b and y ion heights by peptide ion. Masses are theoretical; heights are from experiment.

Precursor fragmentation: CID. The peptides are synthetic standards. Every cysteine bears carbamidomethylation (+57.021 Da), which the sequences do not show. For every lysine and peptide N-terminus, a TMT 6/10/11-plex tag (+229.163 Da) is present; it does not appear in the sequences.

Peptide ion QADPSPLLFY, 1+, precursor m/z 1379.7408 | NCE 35
429.266 (400) = b2 / 544.293 (10000) = b3 / 641.346 (200) = b4 / 652.370 (500) = y5 / 728.378 (1899) = b5 / 825.430 (100) = b6
836.455 (1200) = y7 / 938.514 (2500) = b7 / 951.482 (200) = y8 / 1022.519 (100) = y9 / 1051.599 (5498) = b8 / 1198.667 (7300) = b9

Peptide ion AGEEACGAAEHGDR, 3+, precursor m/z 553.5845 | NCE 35
175.119 (1400) = y1 / 242.617 (2400) = y4++ / 290.146 (400) = y2 / 301.207 (300) = b1 / 307.138 (600) = y5++ / 342.657 (2300) = y6++
347.167 (3401) = y3 / 358.229 (300) = b2 / 378.175 (3799) = y7++ / 406.686 (9199) = y8++ / 484.226 (6602) = y4 / 487.271 (7700) = b3
522.220 (4199) = y10++ / 586.741 (700) = y11++ / 613.269 (5098) = y5 / 616.314 (7998) = b4 / 651.262 (300) = y12++ / 656.793 (3799) = b11++
679.773 (200) = y13++ / 684.306 (7300) = y6 / 685.304 (2600) = b12++ / 687.351 (6602) = b5 / 742.817 (10000) = b13++ / 755.343 (2200) = y7
812.365 (6401) = y8 / 847.382 (1600) = b6 / 904.403 (2100) = b7 / 972.395 (1100) = y9 / 975.440 (1600) = b8 / 1043.432 (100) = y10
1046.477 (700) = b9 / 1175.520 (1500) = b10

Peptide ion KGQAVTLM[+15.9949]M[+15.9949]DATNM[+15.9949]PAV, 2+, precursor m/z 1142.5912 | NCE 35
587.428 (2307) = b1 / 719.339 (3076) = y7 / 772.508 (1538) = b3 / 783.425 (4614) = b10++ / 818.944 (1538) = b11++ / 843.545 (3076) = b4
869.468 (1538) = b12++ / 926.489 (6924) = b13++ / 942.614 (7690) = b5 / 1000.007 (10000) = b14++ / 1043.661 (5386) = b6 / 1048.533 (769) = b15++
1084.052 (6152) = b16++ / 1156.745 (3845) = b7 / 1303.781 (2307) = b8 / 1565.843 (3076) = b10 / 1636.880 (1538) = b11 / 1737.928 (769) = b12
1851.971 (769) = b13

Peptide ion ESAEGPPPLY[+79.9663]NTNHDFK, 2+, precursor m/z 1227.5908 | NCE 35
359.213 (800) = b1 / 376.276 (1801) = y1 / 446.245 (1300) = b2 / 517.282 (2800) = b3 / 523.344 (8701) = y2 / 638.371 (2100) = y3
646.325 (10000) = b4 / 674.300 (200) = y8++ / 703.346 (6899) = b5 / 730.842 (200) = y9++ / 775.430 (2900) = y4 / 779.369 (300) = y10++
800.399 (2400) = b6 / 827.895 (1100) = y11++ / 876.421 (1300) = y12++ / 889.473 (1500) = y5 / 897.452 (1500) = b7 / 904.932 (1200) = y13++
908.909 (600) = b14++ / 966.422 (2200) = b15++ / 969.453 (200) = y14++ / 990.521 (3101) = y6 / 994.504 (200) = b8 / 1004.972 (100) = y15++
1039.957 (900) = b16++ / 1048.488 (2700) = y16++ / 1104.564 (3101) = y7 / 1107.588 (2000) = b9 / 1347.593 (900) = y8 / 1350.618 (1200) = b10
1460.677 (600) = y9 / 1464.661 (1100) = b11 / 1557.730 (1801) = y10 / 1565.709 (600) = b12 / 1654.783 (3601) = y11 / 1679.752 (1000) = b13
1751.836 (4099) = y12 / 1808.857 (5498) = y13 / 1816.810 (1100) = b14 / 1931.837 (7402) = b15 / 1937.900 (200) = y14

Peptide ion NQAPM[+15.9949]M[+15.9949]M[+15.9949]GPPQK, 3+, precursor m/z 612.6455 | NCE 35
301.197 (588) = y3++ / 344.213 (118) = b1 / 349.724 (10000) = y4++ / 376.276 (2354) = y1 / 378.234 (1882) = y5++ / 451.752 (1059) = y6++
472.272 (706) = b2 / 504.334 (823) = y2 / 525.270 (2354) = y7++ / 543.309 (5293) = b3 / 598.787 (588) = y8++ / 601.387 (3882) = y3
640.362 (235) = b4 / 647.314 (4470) = y9++ / 682.832 (706) = y10++ / 698.440 (3765) = y4 / 746.862 (235) = y11++ / 755.461 (2235) = y5
787.397 (1294) = b5 / 902.497 (353) = y6 / 934.432 (588) = b6 / 1049.532 (235) = y7 / 1081.468 (1059) = b7 / 1138.489 (2942) = b8

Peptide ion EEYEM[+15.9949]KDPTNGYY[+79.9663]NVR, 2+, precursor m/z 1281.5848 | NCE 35
488.255 (300) = b2 / 631.260 (100) = y4 / 651.319 (200) = b3 / 780.361 (700) = b4 / 851.345 (1400) = y6 / 927.397 (200) = b5
965.388 (400) = y7 / 966.458 (200) = b12++ / 1037.961 (300) = y14++ / 1066.435 (1500) = y8 / 1102.482 (100) = y15++ / 1144.995 (1600) = b14++
1163.488 (10000) = y9 / 1194.529 (300) = b15++ / 1399.682 (9702) = b7 / 1597.782 (200) = b9 / 1635.773 (100) = y11 / 1711.825 (500) = b10
1782.808 (300) = y12

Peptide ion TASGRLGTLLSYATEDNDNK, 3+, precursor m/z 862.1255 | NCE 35
303.176 (159) = y3++ / 351.708 (159) = b5++ / 376.276 (2063) = y1 / 482.233 (317) = y6++ / 487.285 (317) = b8++ / 489.287 (635) = b3
490.319 (5078) = y2 / 532.757 (317) = y7++ / 543.827 (1111) = b9++ / 600.369 (1904) = b10++ / 605.346 (1111) = y3 / 643.885 (952) = b11++
649.807 (317) = y9++ / 693.323 (159) = y10++ / 702.410 (952) = b5 / 719.389 (4761) = y4 / 725.417 (3491) = b12++ / 749.865 (476) = y11++
760.935 (4761) = b13++ / 806.407 (635) = y12++ / 811.459 (2063) = b14++ / 815.494 (1270) = b6 / 834.415 (5239) = y5 / 875.980 (2698) = b15++
885.441 (952) = y14++ / 933.494 (10000) = b16++ / 941.983 (635) = y15++ / 963.458 (1428) = y6 / 973.563 (476) = b8 / 990.515 (1746) = b17++
1020.034 (317) = y16++ / 1048.545 (9683) = y17++ / 1064.506 (2063) = y7 / 1086.647 (476) = b9 / 1092.061 (793) = y18++ / 1105.050 (1270) = b19++
1127.579 (1111) = y19++ / 1135.543 (1428) = y8 / 1199.731 (793) = b10 / 1286.763 (476) = b11 / 1298.606 (476) = y9 / 1385.638 (635) = y10
1449.826 (317) = b12 / 1498.722 (159) = y11 / 1520.863 (317) = b13

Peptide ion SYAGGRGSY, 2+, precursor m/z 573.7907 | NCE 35
182.081 (1600) = y1 / 269.113 (1100) = y2 / 270.132 (100) = y5++ / 317.202 (3000) = b1 / 326.135 (400) = y3 / 411.227 (10000) = b6++
439.738 (2300) = b7++ / 480.266 (3501) = b2 / 482.236 (500) = y4 / 483.254 (9902) = b8++ / 539.257 (600) = y5 / 551.303 (7100) = b3
596.279 (2600) = y6 / 608.324 (3601) = b4 / 665.346 (4299) = b5 / 667.316 (4299) = y7 / 830.379 (5298) = y8 / 878.468 (100) = b7
965.500 (200) = b8

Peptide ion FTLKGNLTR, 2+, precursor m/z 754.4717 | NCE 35
276.167 (400) = y2 / 377.239 (4199) = b1 / 389.251 (500) = y3 / 459.290 (500) = y6++ / 474.818 (1200) = b4++ / 478.286 (3101) = b2
503.294 (700) = y4 / 515.832 (800) = y7++ / 560.315 (9702) = y5 / 566.356 (2900) = y8++ / 591.370 (2000) = b3 / 616.892 (5898) = b7++
667.416 (10000) = b8++ / 917.573 (3501) = y6 / 948.628 (4199) = b4 / 1005.650 (600) = b5 / 1030.657 (3301) = y7 / 1119.693 (1899) = b6
1131.705 (9600) = y8 / 1232.777 (2000) = b7 / 1333.824 (7598) = b8

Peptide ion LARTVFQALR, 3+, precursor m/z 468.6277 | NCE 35
175.119 (1801) = y1 / 285.700 (400) = b3++ / 288.203 (300) = y2 / 317.687 (400) = y5++ / 336.224 (900) = b4++ / 343.254 (200) = b1
359.240 (1500) = y3 / 385.758 (800) = b5++ / 414.291 (200) = b2 / 417.745 (100) = y7++ / 459.292 (1801) = b6++ / 487.299 (2000) = y4
523.321 (6602) = b7++ / 531.314 (200) = y9++ / 558.840 (10000) = b8++ / 570.393 (100) = b3 / 615.382 (3401) = b9++ / 634.367 (3701) = y5
671.440 (200) = b4 / 733.436 (900) = y6 / 770.509 (400) = b5 / 834.483 (300) = y7 / 917.577 (200) = b6 / 1116.673 (200) = b8

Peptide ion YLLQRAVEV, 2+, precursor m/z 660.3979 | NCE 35
393.234 (1300) = b1 / 452.284 (2200) = b5++ / 487.803 (1500) = b6++ / 506.318 (1400) = b2 / 537.337 (2800) = b7++ / 573.336 (500) = y5
601.858 (10000) = b8++ / 619.402 (1600) = b3 / 701.394 (600) = y6 / 747.460 (900) = b4 / 814.478 (1200) = y7 / 927.562 (2400) = y8
974.598 (100) = b6 / 1073.667 (400) = b7

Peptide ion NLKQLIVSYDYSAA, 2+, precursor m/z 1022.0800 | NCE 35
344.213 (200) = b1 / 457.297 (400) = b2 / 634.429 (3601) = b7++ / 677.945 (1400) = b8++ / 759.476 (700) = b9++ / 776.310 (100) = y7
814.555 (800) = b3 / 816.990 (10000) = b10++ / 875.378 (200) = y8 / 898.522 (7500) = b11++ / 942.614 (9800) = b4 / 977.556 (4199) = b13++
988.462 (100) = y9 / 1055.698 (1600) = b5 / 1168.782 (3101) = b6 / 1267.850 (2900) = b7 / 1354.882 (600) = b8 / 1586.863 (100) = y12
1632.973 (200) = b10

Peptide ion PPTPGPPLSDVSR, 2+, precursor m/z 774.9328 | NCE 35
262.151 (200) = y2 / 327.223 (200) = b1 / 361.219 (4800) = y3 / 424.276 (100) = b2 / 435.738 (300) = y8++ / 464.248 (100) = y9++
476.246 (400) = y4 / 512.775 (300) = y10++ / 525.323 (6699) = b3 / 563.278 (600) = y5 / 611.825 (100) = y12++ / 622.376 (200) = b4
676.362 (100) = y6 / 679.398 (2900) = b5 / 870.468 (1801) = y8 / 873.503 (100) = b7 / 927.489 (900) = y9 / 986.587 (1300) = b8
1024.542 (10000) = y10 / 1073.619 (800) = b9 / 1125.590 (800) = y11 / 1188.646 (9302) = b10 / 1222.643 (5498) = y12 / 1287.715 (1000) = b11
1374.747 (1801) = b12